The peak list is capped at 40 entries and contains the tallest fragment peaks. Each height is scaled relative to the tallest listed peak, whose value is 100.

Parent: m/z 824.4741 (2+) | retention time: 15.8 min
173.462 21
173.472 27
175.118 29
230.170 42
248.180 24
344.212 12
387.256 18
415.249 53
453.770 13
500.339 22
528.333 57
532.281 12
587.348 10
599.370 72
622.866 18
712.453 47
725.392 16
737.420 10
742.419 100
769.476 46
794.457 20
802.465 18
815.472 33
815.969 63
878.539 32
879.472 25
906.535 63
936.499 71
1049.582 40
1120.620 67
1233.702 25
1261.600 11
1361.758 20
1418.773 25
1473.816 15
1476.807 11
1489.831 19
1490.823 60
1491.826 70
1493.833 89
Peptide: (tmt)-GGAIALGHPLGATGAR (0.99)
Mods: a TMT 6/10/11-plex tag on the N-terminus
Molecular formula: C69[13C]4H123N22[15N]O20
Calculated monoisotopic mass: 1646.9419 Da
Matched intensity: 71%
Cleavages seen: 12 of 15
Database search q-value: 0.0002
Precursor neutral mass: 1646.934 Da
Matched peaks: 175.118 [y1], 532.281 [y6], 742.419 [y8], 879.472 [y9], 936.499 [y10], 1049.582 [y11], 1120.620 [y12], 1233.702 [y13], 1361.758 [y15], 344.212 [b2], 415.249 [b3], 528.333 [b4], 599.370 [b5], 712.453 [b6], 769.476 [b7], 906.535 [b8], 453.770 [b8 2+], 587.348 [b11 2+], 622.866 [b12 2+], 737.420 [b15 2+], 725.392 [y8-NH3], 387.256 [a3], 500.339 [a4], 878.539 [a8], 815.472 [precursor-H2O 2+], 815.969 [precursor-NH3 2+], 230.170 [whole tag]

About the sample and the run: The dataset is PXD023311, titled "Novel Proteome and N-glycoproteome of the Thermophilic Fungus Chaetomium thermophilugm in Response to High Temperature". Material from Thermochaetoides thermophila was analysed. Enzyme: trypsin. The mass spectrometer used was Q Exactive Plus, with HCD as the fragmentation method.